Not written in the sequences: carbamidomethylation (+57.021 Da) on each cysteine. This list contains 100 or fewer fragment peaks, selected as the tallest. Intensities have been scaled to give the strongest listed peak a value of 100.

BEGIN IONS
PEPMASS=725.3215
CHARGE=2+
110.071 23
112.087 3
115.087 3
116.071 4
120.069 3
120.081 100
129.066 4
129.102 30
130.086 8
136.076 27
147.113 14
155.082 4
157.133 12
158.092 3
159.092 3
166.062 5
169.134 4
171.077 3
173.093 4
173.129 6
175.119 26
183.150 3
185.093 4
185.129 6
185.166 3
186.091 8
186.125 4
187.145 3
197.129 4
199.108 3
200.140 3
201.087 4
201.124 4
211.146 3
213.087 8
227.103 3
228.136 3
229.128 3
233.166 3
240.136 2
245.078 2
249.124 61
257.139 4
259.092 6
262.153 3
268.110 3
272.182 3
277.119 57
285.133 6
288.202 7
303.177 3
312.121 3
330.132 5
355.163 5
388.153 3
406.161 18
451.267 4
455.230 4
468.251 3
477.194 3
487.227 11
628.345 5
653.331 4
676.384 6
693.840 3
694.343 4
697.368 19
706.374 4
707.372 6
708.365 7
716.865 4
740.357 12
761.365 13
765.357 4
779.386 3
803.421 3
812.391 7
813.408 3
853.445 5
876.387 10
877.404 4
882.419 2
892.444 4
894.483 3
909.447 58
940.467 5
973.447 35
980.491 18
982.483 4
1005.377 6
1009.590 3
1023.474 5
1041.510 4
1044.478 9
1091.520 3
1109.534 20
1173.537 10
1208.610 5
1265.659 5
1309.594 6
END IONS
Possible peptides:
  FEEAPDYM(ox)YLR	99%
Elemental formula: C66H92N14O21S | Calculated mass: 1448.6282 Da | Error: +0.2 ppm | Cleavages seen: 8 of 10 | Precursor neutral mass: 1448.628 Da
Annotated peaks: immonium F at 120.081 | a2 at 249.124 | y7-CH4SO at 909.447 | b2 at 277.119 | y7 at 973.447 | immonium Y at 136.076 | y1 at 175.119 | y9-CH4SO at 1109.534 | y5-CH4SO at 697.368 | b3 at 406.161 | y5 at 761.365 | y7^2 at 487.227 | y9 at 1173.537 | y6 at 876.387 | y8 at 1044.478 | PD internal at 213.087 | y6-CH4SO at 812.391 | y2 at 288.202 | EE internal at 259.092 | EEA internal at 330.132 | EA-CO internal at 173.093 | EA internal at 201.087 | y7-CH4SO^2 at 455.230 | y3 at 451.267 | PD-CO internal at 185.093 | EEA-H2O internal at 312.121 | immonium R-NH3 at 112.087 | y1-NH3 at 158.092 | b4 at 477.194 | b3-H2O at 388.153

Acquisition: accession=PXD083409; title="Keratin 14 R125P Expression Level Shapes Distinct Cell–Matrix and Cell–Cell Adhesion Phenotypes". This sample is of Homo sapiens origin. Conditions of this sample: material: integrin adhesion complexes from keratinocytes; time: 72 h culture; extract: DTBP-crosslinked integrin adhesion complex isolation, in-gel trypsin digestion. Digestion was done with trypsin. MS instrument: Q Exactive HF.